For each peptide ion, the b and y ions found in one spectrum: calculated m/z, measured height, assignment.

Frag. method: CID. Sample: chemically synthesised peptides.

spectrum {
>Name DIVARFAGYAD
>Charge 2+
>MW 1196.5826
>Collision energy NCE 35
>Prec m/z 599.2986
MZ | intensity % | assignment
--- | --- | ---
205.082 | 12 | y2
229.118 | 5 | b2
328.187 | 5 | b3
351.700 | 2 | b6^2+
368.145 | 6 | y3
399.224 | 4 | b4
425.167 | 16 | y4
485.243 | 25 | y9^2+
496.204 | 16 | y5
497.261 | 20 | b9^2+
532.780 | 100 | b10^2+
541.785 | 6 | y10^2+
555.325 | 10 | b5
643.272 | 6 | y6
702.393 | 6 | b6
773.430 | 42 | b7
799.373 | 7 | y7
830.452 | 13 | b8
870.410 | 16 | y8
969.479 | 13 | y9
993.515 | 44 | b9
1064.552 | 2 | b10
}

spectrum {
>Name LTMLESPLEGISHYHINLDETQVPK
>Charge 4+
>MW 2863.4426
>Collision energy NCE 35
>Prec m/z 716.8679
MZ | intensity % | assignment
--- | --- | ---
459.264 | 3 | b4
588.306 | 3 | b5
730.711 | 8 | y19^3+
759.722 | 54 | y20^3+
797.405 | 18 | y13^2+
802.736 | 95 | y21^3+
840.921 | 100 | y14^2+
925.973 | 5 | y16^2+
990.495 | 3 | y17^2+
1095.563 | 5 | y19^2+
1139.079 | 5 | y20^2+
1203.600 | 3 | y21^2+
}

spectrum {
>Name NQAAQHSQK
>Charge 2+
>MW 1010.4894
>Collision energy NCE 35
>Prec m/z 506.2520
MZ | intensity % | assignment
--- | --- | ---
147.113 | 4 | y1
243.109 | 36 | b2
250.135 | 1 | y4^2+
275.171 | 4 | y2
314.146 | 20 | b3
349.683 | 1 | y6^2+
362.203 | 19 | y3
369.170 | 1 | b7^2+
385.183 | 15 | b4
433.199 | 3 | b8^2+
449.230 | 12 | y8^2+
499.262 | 18 | y4
627.321 | 15 | y5
650.300 | 11 | b6
698.358 | 44 | y6
737.333 | 6 | b7
769.395 | 100 | y7
865.391 | 15 | b8
897.454 | 4 | y8
}

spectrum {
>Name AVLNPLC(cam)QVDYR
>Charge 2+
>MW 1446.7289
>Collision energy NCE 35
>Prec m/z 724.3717
MZ | intensity % | assignment
--- | --- | ---
284.197 | 5 | b3
338.182 | 25 | y2
398.240 | 11 | b4
453.209 | 14 | y3
495.293 | 2 | b5
525.755 | 29 | y8^2+
552.278 | 11 | y4
582.777 | 36 | y9^2+
608.377 | 6 | b6
639.319 | 41 | y10^2+
680.336 | 22 | y5
688.853 | 4 | y11^2+
768.407 | 9 | b7
840.367 | 25 | y6
896.466 | 6 | b8
953.451 | 5 | y7
995.534 | 10 | b9
1050.504 | 100 | y8
1110.561 | 23 | b10
1164.547 | 24 | y9
1273.625 | 3 | b11
1277.631 | 4 | y10
}

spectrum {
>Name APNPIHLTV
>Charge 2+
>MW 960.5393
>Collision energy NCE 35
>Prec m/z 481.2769
MZ | intensity % | assignment
--- | --- | ---
169.097 | 6 | b2
219.134 | 18 | y2
283.140 | 7 | b3
315.672 | 5 | b6^2+
332.218 | 5 | y3
340.211 | 3 | y6^2+
372.214 | 11 | b7^2+
380.193 | 5 | b4
397.232 | 30 | y7^2+
422.737 | 100 | b8^2+
445.758 | 93 | y8^2+
469.277 | 16 | y4
493.277 | 10 | b5
582.361 | 2 | y5
630.336 | 18 | b6
679.414 | 49 | y6
743.420 | 33 | b7
793.457 | 28 | y7
844.468 | 11 | b8
}

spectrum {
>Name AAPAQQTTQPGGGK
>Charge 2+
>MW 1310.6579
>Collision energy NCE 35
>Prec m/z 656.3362
MZ | intensity % | assignment
--- | --- | ---
311.171 | 2 | b4
415.230 | 27 | y5
439.230 | 3 | b5
501.254 | 2 | y10^2+
536.773 | 2 | y11^2+
543.289 | 4 | y6
567.289 | 6 | b6
585.299 | 100 | y12^2+
620.818 | 6 | y13^2+
644.336 | 26 | y7
745.384 | 6 | y8
769.384 | 3 | b8
873.442 | 7 | y9
897.442 | 19 | b9
1001.501 | 4 | y10
1051.517 | 1 | b11
1169.591 | 1 | y12
}

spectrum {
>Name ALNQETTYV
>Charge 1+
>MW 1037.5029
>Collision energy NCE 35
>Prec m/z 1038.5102
MZ | intensity % | assignment
--- | --- | ---
427.230 | 1 | b4
556.273 | 13 | b5
612.288 | 2 | y5
657.320 | 13 | b6
740.346 | 26 | y6
758.368 | 36 | b7
854.389 | 5 | y7
921.431 | 100 | b8
}

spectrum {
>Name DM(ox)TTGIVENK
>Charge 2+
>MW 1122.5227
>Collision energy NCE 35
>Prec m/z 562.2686
MZ | intensity % | assignment
--- | --- | ---
261.156 | 24 | y2
263.070 | 39 | b2
364.117 | 13 | b3
390.198 | 42 | y3
465.165 | 11 | b4
489.267 | 71 | y4
504.755 | 11 | y9^2+
522.186 | 13 | b5
602.351 | 11 | y5
635.271 | 37 | b6
659.372 | 68 | y6
734.339 | 32 | b7
760.420 | 45 | y7
861.468 | 100 | y8
863.382 | 18 | b8
977.424 | 8 | b9
}

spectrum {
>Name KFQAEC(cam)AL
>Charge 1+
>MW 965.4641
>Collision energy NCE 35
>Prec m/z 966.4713
MZ | intensity % | assignment
--- | --- | ---
276.171 | 2 | b2
363.170 | 3 | y3
404.229 | 7 | b3
475.266 | 11 | b4
492.212 | 1 | y4
563.249 | 3 | y5
604.309 | 41 | b5
691.308 | 10 | y6
764.340 | 40 | b6
835.377 | 100 | b7
838.376 | 15 | y7
}

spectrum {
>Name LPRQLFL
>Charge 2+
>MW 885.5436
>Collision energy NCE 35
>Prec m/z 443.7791
MZ | intensity % | assignment
--- | --- | ---
132.102 | 8 | y1
211.144 | 2 | b2
279.170 | 42 | y2
304.698 | 8 | b5^2+
367.245 | 4 | b3
378.232 | 100 | b6^2+
387.237 | 37 | y6^2+
495.304 | 12 | b4
608.388 | 75 | b5
676.414 | 8 | y5
755.456 | 69 | b6
773.467 | 17 | y6
}

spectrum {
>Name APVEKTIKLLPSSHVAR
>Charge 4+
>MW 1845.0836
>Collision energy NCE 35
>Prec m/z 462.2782
MZ | intensity % | assignment
--- | --- | ---
169.097 | 4 | b2
241.645 | 4 | y4^2+
246.156 | 4 | y2
345.224 | 9 | y3
370.221 | 7 | b7^2+
377.204 | 18 | y7^2+
397.208 | 2 | b4
433.746 | 9 | y8^2+
434.269 | 9 | b8^2+
441.270 | 4 | y12^3+
455.610 | 4 | b13^3+
482.283 | 4 | y4
483.968 | 11 | y13^3+
490.288 | 2 | y9^2+
490.811 | 4 | b9^2+
501.296 | 4 | b14^3+
526.982 | 16 | y14^3+
534.319 | 4 | b15^3+
547.353 | 4 | b10^2+
554.335 | 13 | y10^2+
560.005 | 100 | y15^3+
569.315 | 2 | y5
592.356 | 29 | y16^3+
639.395 | 4 | b12^2+
661.401 | 4 | y12^2+
682.911 | 4 | b13^2+
725.449 | 4 | y13^2+
753.400 | 9 | y7
}